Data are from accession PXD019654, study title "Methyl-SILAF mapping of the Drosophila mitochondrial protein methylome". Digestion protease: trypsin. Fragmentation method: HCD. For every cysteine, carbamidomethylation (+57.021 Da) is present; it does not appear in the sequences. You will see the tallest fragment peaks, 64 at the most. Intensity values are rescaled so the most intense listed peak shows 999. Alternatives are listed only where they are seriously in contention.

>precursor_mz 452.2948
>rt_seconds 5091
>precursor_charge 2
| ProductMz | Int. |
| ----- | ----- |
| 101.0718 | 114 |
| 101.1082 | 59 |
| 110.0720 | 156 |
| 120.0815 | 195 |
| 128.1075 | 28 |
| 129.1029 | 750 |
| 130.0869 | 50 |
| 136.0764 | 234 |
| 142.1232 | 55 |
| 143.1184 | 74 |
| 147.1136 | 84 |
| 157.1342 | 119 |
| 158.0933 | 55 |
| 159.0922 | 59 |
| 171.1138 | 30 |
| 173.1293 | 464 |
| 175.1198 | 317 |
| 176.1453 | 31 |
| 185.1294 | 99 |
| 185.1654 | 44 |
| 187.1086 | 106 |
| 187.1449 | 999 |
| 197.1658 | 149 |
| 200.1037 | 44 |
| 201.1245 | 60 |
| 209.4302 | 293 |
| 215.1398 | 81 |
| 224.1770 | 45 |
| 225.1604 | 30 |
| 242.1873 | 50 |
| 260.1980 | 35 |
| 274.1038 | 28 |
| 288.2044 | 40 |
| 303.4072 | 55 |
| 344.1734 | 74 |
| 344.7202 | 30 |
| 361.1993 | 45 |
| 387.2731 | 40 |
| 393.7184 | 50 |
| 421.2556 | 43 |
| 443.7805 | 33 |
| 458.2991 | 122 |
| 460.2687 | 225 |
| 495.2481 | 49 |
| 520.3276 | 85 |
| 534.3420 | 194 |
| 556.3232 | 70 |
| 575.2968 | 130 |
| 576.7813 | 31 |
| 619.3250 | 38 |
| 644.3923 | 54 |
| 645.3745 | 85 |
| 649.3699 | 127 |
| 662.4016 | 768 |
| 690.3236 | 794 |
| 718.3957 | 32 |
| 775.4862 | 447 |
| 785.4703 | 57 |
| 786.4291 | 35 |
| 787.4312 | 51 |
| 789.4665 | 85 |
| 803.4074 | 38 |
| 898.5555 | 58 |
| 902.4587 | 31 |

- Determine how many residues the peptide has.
  The peptide has 7 residues.

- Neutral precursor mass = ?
  902.575 Da, found by subtracting 1.00728 from the m/z and multiplying the difference by 2.

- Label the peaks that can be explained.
  y(5)	662.4016
y(6)	775.4862
y(1)	175.1198
Imm-F	120.0815
y(4)	534.3420
Imm-Q	101.0718
y(5)-NH3	645.3745
a(1)	101.1082
y(1)-NH3	158.0933
b(2)	242.1873
b(2)-H2O	224.1770
y(2)	288.2044
y(3)	387.2731
prec-NH3²⁺	443.7805
b(2)-NH3	225.1604

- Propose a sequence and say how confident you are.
  KIQFVLR 99%
Likely also present: TIDDVWR (2+), giving b(2) 215.1398, y(2) 361.1993, y(3) 460.2687, y(4) 575.2968, y(5) 690.3236, y(6) 803.4074